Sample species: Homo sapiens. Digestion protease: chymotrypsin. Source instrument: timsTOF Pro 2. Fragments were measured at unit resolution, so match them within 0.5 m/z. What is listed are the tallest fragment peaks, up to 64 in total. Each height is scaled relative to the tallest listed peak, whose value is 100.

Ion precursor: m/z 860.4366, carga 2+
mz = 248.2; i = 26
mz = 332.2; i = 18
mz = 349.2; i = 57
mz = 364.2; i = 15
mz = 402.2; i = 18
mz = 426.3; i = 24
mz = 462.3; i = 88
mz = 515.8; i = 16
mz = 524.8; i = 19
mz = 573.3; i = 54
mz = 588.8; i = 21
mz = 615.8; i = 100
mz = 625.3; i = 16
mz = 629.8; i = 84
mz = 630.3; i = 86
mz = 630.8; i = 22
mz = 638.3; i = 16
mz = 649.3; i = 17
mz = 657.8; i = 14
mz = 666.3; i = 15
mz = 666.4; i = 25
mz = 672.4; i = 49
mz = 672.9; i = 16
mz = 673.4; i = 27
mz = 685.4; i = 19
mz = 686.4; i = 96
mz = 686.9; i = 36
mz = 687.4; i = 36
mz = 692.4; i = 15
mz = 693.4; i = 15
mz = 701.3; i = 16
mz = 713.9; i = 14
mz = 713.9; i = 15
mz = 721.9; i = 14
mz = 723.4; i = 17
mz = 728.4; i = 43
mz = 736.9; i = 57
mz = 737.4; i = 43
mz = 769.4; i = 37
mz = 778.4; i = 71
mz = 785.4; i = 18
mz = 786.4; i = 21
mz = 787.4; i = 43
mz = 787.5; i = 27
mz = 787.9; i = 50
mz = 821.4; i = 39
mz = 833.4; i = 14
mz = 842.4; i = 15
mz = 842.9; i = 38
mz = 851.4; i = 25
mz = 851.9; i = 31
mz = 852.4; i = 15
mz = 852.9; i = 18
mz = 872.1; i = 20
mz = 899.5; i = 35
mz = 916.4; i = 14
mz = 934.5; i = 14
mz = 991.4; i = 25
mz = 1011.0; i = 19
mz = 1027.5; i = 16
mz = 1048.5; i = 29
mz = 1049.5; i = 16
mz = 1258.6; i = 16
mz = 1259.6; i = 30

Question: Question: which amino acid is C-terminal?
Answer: Q = glutamine.

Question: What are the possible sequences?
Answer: AGGRGSYGDLGGPIITTQ [0.99]

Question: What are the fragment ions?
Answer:
248.2 y2
332.2 y3-NH3
349.2 y3
462.3 y4
524.8 b12 2+
573.3 b13 2+
629.8 b14 2+
649.3 b7
672.4 y6
686.4 b15 2+
736.9 b16 2+
786.4 y8
787.4 b17 2+ or y16-H2O 2+
821.4 b9
851.9 precursor-H2O 2+
899.5 y9
916.4 b10-H2O
934.5 b10
991.4 b11
1048.5 b12
1049.5 b12 isotope
1258.6 b14

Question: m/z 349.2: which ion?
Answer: The ion y3 gives the peak at m/z 349.2; it corresponds to the last 3 residues (TTQ), charge 1+.